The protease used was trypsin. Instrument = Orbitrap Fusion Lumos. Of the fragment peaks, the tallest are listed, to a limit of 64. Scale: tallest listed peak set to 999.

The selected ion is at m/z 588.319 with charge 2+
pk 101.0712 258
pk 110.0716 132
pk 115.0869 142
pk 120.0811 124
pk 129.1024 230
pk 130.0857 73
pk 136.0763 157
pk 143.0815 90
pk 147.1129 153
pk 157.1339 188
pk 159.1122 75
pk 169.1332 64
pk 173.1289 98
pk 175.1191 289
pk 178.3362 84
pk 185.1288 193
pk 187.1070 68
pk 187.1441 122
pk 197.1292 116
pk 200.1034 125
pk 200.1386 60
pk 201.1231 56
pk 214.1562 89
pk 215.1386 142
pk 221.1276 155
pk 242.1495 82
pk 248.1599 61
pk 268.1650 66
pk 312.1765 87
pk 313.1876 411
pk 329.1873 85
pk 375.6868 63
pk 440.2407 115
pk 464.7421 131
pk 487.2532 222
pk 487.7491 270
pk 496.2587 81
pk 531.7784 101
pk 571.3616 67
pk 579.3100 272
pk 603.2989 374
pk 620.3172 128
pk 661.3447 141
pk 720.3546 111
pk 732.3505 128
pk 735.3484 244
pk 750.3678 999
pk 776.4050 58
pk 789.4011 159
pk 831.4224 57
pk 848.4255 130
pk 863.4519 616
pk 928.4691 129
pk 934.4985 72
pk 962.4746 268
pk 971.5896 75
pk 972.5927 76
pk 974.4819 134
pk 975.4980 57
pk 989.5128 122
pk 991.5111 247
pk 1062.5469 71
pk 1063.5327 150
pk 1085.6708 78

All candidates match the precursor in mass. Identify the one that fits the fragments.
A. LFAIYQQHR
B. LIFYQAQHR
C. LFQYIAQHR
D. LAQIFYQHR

LAQIFYQHR, choice D. Compare the matched b and y ions: 5 for A, 5 for B, 5 for C and 13 for D.

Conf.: 99%
Annotated peaks:
101.07  immonium Q
110.07  immonium H
120.08  immonium F
136.08  immonium Y
157.13  a2
175.12  y1
185.13  b2
200.10  AQ internal
214.16  QI-CO internal
242.15  QI internal
312.18  y2
313.19  b3
375.69  y5^2
440.24  y3
487.75  y7-NH3^2
496.26  y7^2
531.78  y8^2
579.31  p-H2O^2
603.30  y4
750.37  y5
863.45  y6
974.48  y7-NH3
991.51  y7
1062.55  y8